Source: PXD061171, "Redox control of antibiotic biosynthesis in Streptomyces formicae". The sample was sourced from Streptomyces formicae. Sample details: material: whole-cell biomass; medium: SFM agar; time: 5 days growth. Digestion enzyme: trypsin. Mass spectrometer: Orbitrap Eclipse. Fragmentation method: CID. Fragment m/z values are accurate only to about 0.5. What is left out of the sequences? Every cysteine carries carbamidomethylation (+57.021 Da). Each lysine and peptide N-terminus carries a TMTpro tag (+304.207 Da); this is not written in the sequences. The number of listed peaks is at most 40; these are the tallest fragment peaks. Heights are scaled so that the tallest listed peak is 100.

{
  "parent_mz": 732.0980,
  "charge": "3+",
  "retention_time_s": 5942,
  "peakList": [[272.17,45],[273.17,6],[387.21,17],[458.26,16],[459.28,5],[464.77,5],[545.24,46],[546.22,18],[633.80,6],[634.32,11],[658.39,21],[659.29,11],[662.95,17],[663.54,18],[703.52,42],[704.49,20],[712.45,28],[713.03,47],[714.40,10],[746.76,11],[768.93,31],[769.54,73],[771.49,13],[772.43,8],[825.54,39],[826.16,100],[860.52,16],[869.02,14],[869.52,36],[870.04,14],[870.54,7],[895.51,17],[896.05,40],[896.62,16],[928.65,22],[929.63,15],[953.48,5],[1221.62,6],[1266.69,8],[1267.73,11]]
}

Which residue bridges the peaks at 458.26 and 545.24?
The gap is 86.98, which matches serine (S), residue mass 87.03.

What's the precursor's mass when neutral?
Neutral mass = 3 × (m/z − 1.00728) = 2193.272 Da.

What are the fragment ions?
  272.17 y2
  387.21 y3
  458.26 y4
  545.24 y5
  658.39 y6
  771.49 y7
  870.54 y8
  1266.69 y12
  634.32 y12++
  746.76 y15++
  703.52 b4
  928.65 b7
  464.77 b7++
  662.95 b11++
  712.45 b12++
  768.93 b13++
  825.54 b14++
  869.52 b15++
  895.51 b16-H2O++
  860.52 b15-H2O++ or b15-NH3++
  459.28 y4 iso1
  546.22 y5 iso1
  659.29 y6 iso1
  704.49 b4 iso1
  772.43 y7 iso1
  929.63 b7 iso1

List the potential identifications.
LTLAPGAPADLVLLSADPR
Confidence: almost certain, 99%
Next best: none found

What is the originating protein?
Exoenzymes regulatory protein AepA in lipid-linked oligosaccharide synthesis cluster (KY5_0439c, A0A291Q1R6), residues 494 to 512.

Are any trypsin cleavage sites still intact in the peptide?
Missed cleavages: none.

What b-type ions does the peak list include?
b4, b7, b11, b12, b13, b14 and b15.